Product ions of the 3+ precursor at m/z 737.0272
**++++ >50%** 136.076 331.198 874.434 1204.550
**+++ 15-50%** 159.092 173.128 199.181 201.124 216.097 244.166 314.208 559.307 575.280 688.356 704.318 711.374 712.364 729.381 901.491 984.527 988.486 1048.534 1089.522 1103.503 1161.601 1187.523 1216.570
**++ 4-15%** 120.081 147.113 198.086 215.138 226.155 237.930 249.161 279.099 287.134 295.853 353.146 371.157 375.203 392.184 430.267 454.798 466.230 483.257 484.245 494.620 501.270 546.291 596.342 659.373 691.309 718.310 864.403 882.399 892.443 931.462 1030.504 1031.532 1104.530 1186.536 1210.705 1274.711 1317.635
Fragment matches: 136.08: Y immonium, 147.11: y1, 159.09: W immonium, 198.09: b2-H2O, 215.14: TL internal, 216.10: b2, 226.16: y2-H2O, 244.17: y2, 279.10: DY internal, 287.13: b3, 331.20: y3, 371.16: b4-NH3, 392.18: LDY internal, 430.27: y4, 483.26: b5-H2O, 484.25: b5-NH3, 501.27: b5, 559.31: y5, 596.34: b6-H2O, 688.36: y6, 711.37: b7-H2O, 729.38: b7, 874.43: y7, 892.44: b8, 988.49: y8, 1089.52: y9, 1186.54: y10-H2O, 1187.52: y10-NH3, 1204.55: y10, 1317.64: y11
Peptide matches: {"QSATLLDYIDTNWEEVSPK": "very strong, 99%"}
Modified residues: none | Precursor error: +0.5 ppm | Matched intensity: 61% | Protein: Transmembrane protein 214 (LOC113502830, A0A7E5WJ62) | Order taken from the database: Q1-S2, T4-L5, L6-D7

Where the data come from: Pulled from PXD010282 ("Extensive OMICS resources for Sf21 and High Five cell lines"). Species listed for the study: Spodoptera frugiperda and Trichoplusia ni. Recorded for this sample: strain: High Five; material: cells; extract: tryptic peptides, high pH reversed-phase prefractionated; method: MaxQuant Andromeda peak list, HCD FTMS. Protease for the digest: trypsin. The peak lists were processed by MaxQuant, which moves fragments of known charge to their 1+ m/z.